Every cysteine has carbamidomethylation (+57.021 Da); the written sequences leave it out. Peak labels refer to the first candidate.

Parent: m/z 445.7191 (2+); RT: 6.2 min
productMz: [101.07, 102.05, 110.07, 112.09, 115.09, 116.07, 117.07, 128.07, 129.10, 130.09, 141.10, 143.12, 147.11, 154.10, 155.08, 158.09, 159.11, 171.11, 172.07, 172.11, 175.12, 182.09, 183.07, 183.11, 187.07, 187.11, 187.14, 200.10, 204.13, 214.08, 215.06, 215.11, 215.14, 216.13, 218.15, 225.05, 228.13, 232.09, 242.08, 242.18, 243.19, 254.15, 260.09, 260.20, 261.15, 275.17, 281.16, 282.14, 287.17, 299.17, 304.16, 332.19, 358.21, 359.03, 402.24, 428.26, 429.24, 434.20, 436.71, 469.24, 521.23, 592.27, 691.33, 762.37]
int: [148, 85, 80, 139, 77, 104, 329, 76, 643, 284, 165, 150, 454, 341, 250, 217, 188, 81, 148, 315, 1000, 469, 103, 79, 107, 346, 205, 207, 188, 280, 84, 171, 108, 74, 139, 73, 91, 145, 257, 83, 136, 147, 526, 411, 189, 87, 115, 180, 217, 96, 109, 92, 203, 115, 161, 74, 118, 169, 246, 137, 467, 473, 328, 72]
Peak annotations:
m/z 175.12: y1 +R
m/z 434.20: y4 +GSD
m/z 521.23: y5 +S
m/z 592.27: y6 +A
m/z 691.33: y7 +V
m/z 762.37: y8 +A
m/z 200.10: b2 +QA
m/z 299.17: b3 +V
m/z 158.09: y1-NH3
m/z 182.09: b2-H2O
m/z 183.07: b2-NH3
m/z 281.16: b3-H2O
m/z 282.14: b3-NH3
m/z 101.07: a1
m/z 172.11: a2
m/z 436.71: p-H2O++
m/z 214.08: internal-SGS-H2O
m/z 232.09: internal-SGS
m/z 242.08: internal-GSD-H2O
m/z 260.09: internal-GSD
m/z 112.09: imm. R-NH3
Match: QAVASGSDR 99%
Mods: none | Formula: C34H59N13O15 | Precursor mass error: -1.9 ppm | Cleavages seen: 6 of 8 | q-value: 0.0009 | Observed mass: 889.424 Da

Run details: The proteins had been digested by trypsin. Instrument: Q Exactive HF; fragmentation: HCD.